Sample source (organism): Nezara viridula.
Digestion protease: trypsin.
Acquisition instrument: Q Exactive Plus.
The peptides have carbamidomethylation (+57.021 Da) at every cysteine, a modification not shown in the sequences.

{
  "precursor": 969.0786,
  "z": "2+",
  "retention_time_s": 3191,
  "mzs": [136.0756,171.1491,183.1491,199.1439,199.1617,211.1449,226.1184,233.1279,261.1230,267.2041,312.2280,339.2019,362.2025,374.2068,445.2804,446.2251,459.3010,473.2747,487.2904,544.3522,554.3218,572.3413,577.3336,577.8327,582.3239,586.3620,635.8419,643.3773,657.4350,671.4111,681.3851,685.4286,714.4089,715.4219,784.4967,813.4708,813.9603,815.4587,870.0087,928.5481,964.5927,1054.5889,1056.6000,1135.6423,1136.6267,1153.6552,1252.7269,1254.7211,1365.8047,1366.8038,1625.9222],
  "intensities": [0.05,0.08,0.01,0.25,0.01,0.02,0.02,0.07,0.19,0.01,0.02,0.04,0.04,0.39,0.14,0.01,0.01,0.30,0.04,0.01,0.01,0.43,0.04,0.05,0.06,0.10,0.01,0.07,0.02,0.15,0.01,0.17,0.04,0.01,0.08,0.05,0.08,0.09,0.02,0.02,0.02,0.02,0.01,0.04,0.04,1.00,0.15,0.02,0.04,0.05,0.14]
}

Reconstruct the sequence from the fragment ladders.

Precursor record: m/z 969.0786 | charge 2+ | neutral mass 1936.143 Da.

The y series is read from the C-terminus and starts from water plus a proton (19.018):
y? 362.2025: +343.1847 = an unresolved gap
y? 643.3773: +281.1748 = an unresolved gap
y? 714.4089: +71.0316 = A
y? 815.4587: +101.0498 = T
y? 928.5481: +113.0894 = L/I
y? 1056.6000: +128.0519 = Q
y? 1153.6552: +97.0552 = P
y? 1252.7269: +99.0717 = V
y? 1625.9222: +373.1953 = an unresolved gap
The whole peptide (MH+) lies 311.23 above the last y ion, matching an unresolved gap

b fragments, read from the N-terminus, starting with one proton (1.007):
b2 199.1439: +198.1366 = tentatively V + V
b3 312.2280: +113.0841 = L/I
b5 572.3413: +260.1133 = possibly L/I + M(+15.99), or P + Y (order not shown)
b6 685.4286: +113.0873 = L/I
b7 784.4967: +99.0681 = V
b? 1365.8047: +581.3080 = an unresolved gap

b 1365.8047 plus y 643.3773 differs from the neutral mass plus two protons by 71.02 = A
b 1365.8047 plus y 362.2025 differs from the neutral mass plus two protons by 210.15 = possibly L/I + P (order not shown)

Reading, N- to C-terminus: (198.1366 Da)L(260.1133 Da)LVPQLTAA(210.15 Da)(343.1847 Da) (unresolved stretches are given as masses). Each L may be isoleucine.

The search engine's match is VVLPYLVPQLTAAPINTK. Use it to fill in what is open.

Gap 198.1366 -> VV (198.137)
Gap 260.1133 -> PY (260.116)
Gap 210.15 -> PI (210.137)
Gap 343.1847 -> NTK (343.186)
Calculated mass 1936.140 Da; observed 1936.143 Da.

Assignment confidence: confident, 99%
Identified fragments: 1153.66 = y_11 | 572.34 = b_5 | 374.21 = internal-LPY | 473.27 = internal-VLPY | 199.14 = b_2 | 261.12 = internal-PY | 685.43 = b_6 | 1252.73 = y_12 | 1625.92 = y_15 | 815.46 = y_8 | 171.15 = a_2 | 784.50 = b_7 | 233.13 = internal-PY-28 | 643.38 = y_6 | 582.32 = internal-PQLTAA | 1366.80 = b_13 iso1 | 577.83 = y_11^2+ iso1 | 136.08 = imm(Y) | 813.47 = y_15^2+ | 714.41 = y_7 | 487.29 = internal-LPYL | 1136.63 = y_11-17 | 1135.64 = y_11-18 | 1365.80 = b_13 | 577.33 = y_11^2+ | 339.20 = internal-PQL | 362.20 = y_3 | 928.55 = y_9 | 226.12 = internal-PQ | 312.23 = b_3 | 211.14 = internal-LP | 657.44 = a_6 | 870.01 = y_16^2+ | 183.15 = internal-LP-28 | 1056.60 = y_10 | 544.35 = a_5